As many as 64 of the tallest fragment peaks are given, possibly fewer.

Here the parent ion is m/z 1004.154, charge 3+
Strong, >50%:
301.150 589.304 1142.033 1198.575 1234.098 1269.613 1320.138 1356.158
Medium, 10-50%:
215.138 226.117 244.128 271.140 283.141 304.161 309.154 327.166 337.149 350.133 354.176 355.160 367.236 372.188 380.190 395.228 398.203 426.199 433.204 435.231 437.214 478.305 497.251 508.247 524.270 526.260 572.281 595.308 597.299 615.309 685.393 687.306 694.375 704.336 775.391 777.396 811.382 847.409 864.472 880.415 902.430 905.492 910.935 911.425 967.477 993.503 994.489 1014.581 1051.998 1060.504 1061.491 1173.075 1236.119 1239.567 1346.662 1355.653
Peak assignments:
226.117: int. ATA-H2O
244.128: int. ATA
271.140: int. AQA
283.141: b(3)-H2O
301.150: b(3)
304.161: y(2)
350.133: int. YDA
354.176: b(4)-H2O
355.160: b(4)-NH3
372.188: b(4)
433.204: y(3)
526.260: b(6)-H2O
572.281: y(4)-NH3
589.304: y(4)
597.299: b(7)-H2O
615.309: b(7)
687.306: y(5)-NH3
704.336: y(5)
811.382: y(13)^2
910.935: y(15)^2
967.477: y(16)^2
1051.998: y(18)-NH3^2
1060.504: y(18)^2
1142.033: y(19)^2
1198.575: y(20)^2
1234.098: y(21)^2
1269.613: y(22)^2
1320.138: y(23)^2
1346.662: y(24)-H2O^2
1355.653: y(24)^2
1356.158: y(24)^2 iso1
Proposed peptide: TAQATAALYDALQAAGFEVLWDDREER
Reliability: 99%
Also possible: none
Chemical formula: C132H200N36O45; Calculated mass: 3009.4468 Da; Share of listed intensity explained: 65%; Cleavages seen: 14 of 26; Protein: Proline--tRNA ligase (proS, A0A0K2GAC6); Species: Nitrospira moscoviensis; Measured neutral mass: 3009.440 Da; Order not shown by the fragments: T1-Q3, D10-A11, Q13-A14, A15-D22, E26-R27

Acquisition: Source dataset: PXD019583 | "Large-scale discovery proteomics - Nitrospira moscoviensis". Source organism: Nitrospira moscoviensis. Recorded for this sample: run type: fraction series; strain: M-1; genome: NZ_CP011801.1; material: cells; medium: NOB mineral salts medium with nitrite; setting: membrane bioreactor, steady state; extract: soluble protein fraction, high pH reversed-phase fractionated; fraction: high pH fraction 6. The proteins underwent trypsin digestion. Mass spectrometer: Q Exactive.